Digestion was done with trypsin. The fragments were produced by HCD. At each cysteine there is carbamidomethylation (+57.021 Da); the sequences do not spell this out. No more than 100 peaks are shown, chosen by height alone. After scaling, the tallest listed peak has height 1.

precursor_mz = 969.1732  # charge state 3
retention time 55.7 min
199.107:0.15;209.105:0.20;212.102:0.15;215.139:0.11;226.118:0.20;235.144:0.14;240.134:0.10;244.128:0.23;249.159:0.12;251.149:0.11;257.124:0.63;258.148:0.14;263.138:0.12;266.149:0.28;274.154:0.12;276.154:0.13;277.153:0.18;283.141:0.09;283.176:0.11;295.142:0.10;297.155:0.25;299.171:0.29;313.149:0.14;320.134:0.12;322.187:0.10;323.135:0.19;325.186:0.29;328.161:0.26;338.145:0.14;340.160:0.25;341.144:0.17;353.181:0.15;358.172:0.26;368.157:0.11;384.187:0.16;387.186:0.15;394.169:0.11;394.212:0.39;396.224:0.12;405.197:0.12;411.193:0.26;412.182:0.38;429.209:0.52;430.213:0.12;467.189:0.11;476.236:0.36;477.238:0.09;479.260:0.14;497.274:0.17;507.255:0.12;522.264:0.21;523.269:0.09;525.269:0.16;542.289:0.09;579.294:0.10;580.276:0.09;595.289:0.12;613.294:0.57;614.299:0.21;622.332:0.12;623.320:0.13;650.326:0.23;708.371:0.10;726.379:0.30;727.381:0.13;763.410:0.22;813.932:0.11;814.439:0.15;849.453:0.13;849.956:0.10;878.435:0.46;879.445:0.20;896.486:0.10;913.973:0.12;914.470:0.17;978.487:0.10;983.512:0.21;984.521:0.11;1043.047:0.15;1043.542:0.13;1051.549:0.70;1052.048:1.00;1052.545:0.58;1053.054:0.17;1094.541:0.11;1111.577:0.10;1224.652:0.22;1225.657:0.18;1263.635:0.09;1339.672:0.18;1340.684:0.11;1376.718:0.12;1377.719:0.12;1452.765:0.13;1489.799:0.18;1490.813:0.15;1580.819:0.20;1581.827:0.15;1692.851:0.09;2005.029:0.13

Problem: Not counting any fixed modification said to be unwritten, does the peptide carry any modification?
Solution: The answer is no.

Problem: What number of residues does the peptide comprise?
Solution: A total of 28 residues.

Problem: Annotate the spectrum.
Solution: [(276.154, "y2+ +EK"), (405.197, "y3+ +E"), (476.236, "y4+ +A"), (613.294, "y5+ +H"), (726.379, "y6+ +L"), (896.486, "y8+ +GI"), (983.512, "y9+ +S"), (1111.577, "y10+ +Q"), (1224.652, "y11+ +L"), (1339.672, "y12+ +D"), (1452.765, "y13+ +I"), (1580.819, "y15+ +GA"), (2005.029, "y19+"), (1051.549, "y20++ +P"), (244.128, "b3+ +TAA"), (358.172, "b4+ +N"), (429.209, "b5+ +A"), (542.289, "b6+ +I"), (258.148, "y2-H2O+"), (387.186, "y3-H2O+"), (595.289, "y5-H2O+"), (708.371, "y6-H2O+"), (1094.541, "y10-NH3+"), (1043.047, "y20-NH3++"), (226.118, "b3-H2O+"), (340.160, "b4-H2O+"), (341.144, "b4-NH3+"), (411.193, "b5-H2O+"), (412.182, "b5-NH3+"), (525.269, "b6-NH3+"), (257.124, "internal AAN"), (266.149, "internal PPA"), (297.155, "internal PAQ"), (299.171, "internal NAI"), (320.134, "internal HAE-H2O"), (322.187, "internal LHA"), (328.161, "internal AQQ"), (338.145, "internal HAE"), (467.189, "internal HAEE"), (522.264, "internal PPAQQ"), (430.213, "b5+ isotope"), (477.238, "y4+ isotope"), (523.269, "internal PPAQQ isotope"), (614.299, "y5+ isotope"), (727.381, "y6+ isotope"), (984.521, "y9+ isotope"), (1043.542, "y20-NH3++ isotope"), (1052.048, "y20++ isotope"), (1052.545, "y20++ 2nd isotope"), (1053.054, "y20++ 3rd isotope"), (1225.657, "y11+ isotope"), (1340.684, "y12+ isotope"), (1581.827, "y15+ isotope")]

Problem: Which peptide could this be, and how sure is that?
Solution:
#1 TAANAIYVPPAQQGAIDLQSGILHAEEK - very strong